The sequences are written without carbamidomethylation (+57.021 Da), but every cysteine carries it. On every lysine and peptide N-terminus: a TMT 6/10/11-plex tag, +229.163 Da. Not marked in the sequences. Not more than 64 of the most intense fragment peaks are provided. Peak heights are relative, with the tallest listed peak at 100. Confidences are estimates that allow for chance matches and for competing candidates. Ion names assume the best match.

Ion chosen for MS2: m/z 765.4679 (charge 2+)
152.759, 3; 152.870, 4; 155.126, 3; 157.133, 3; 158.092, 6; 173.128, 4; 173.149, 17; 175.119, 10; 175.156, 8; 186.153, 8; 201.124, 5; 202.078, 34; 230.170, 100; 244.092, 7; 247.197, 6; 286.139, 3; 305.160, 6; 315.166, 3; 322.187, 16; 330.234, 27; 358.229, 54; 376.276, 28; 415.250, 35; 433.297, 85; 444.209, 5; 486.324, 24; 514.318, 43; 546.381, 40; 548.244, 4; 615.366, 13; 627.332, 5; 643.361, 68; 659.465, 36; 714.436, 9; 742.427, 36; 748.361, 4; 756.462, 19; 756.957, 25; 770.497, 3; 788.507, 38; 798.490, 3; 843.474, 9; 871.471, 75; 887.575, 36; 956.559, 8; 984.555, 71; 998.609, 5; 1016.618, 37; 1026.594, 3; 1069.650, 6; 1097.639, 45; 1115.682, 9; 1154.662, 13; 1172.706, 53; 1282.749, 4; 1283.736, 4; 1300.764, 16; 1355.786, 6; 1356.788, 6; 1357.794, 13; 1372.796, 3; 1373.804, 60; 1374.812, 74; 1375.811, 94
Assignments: 376.276 y1; 433.297 y2; 546.381 y3; 659.465 y4; 788.507 y5; 887.575 y6; 1016.618 y7; 1115.682 y8; 1172.706 y9; 358.229 b1; 415.250 b2; 514.318 b3; 643.361 b4; 742.427 b5; 871.471 b6; 984.555 b7; 1097.639 b8; 1154.662 b9; 770.497 y5-H2O; 998.609 y7-H2O; 330.234 a1; 486.324 a3; 615.366 a4; 714.436 a5; 843.474 a6; 956.559 a7; 1069.650 a8; 756.462 p-H2O^2+; 756.957 p-NH3^2+; 286.139 internal GVE; 230.170 intact tag
Candidates, best first:
1) QGVEVELIGK - almost certain
Modifications: only the fixed ones; Molecular formula: C63[13C]8H122N14[15N]2O20; Calculated monoisotopic mass: 1528.9230 Da; Error: -1.2 ppm; Cleavages seen: 9 of 9; Source protein: TonB-dependent siderophore receptor (EU348_12360, A0A411DNI3); Order not fixed by the main ion series: none

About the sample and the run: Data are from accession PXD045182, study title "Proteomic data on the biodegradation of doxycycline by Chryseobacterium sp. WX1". Material from Chryseobacterium sp. P567 was analysed. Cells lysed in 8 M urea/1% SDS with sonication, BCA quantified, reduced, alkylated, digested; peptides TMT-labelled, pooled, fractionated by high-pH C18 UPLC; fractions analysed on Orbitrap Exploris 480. Sample conditions: strain: WX1; material: cells; time: 24 h; medium: doxycycline degradation medium. The protein sample was treated with trypsin for digestion. Fragmentation was carried out by HCD, with Orbitrap Exploris 480 as the instrument.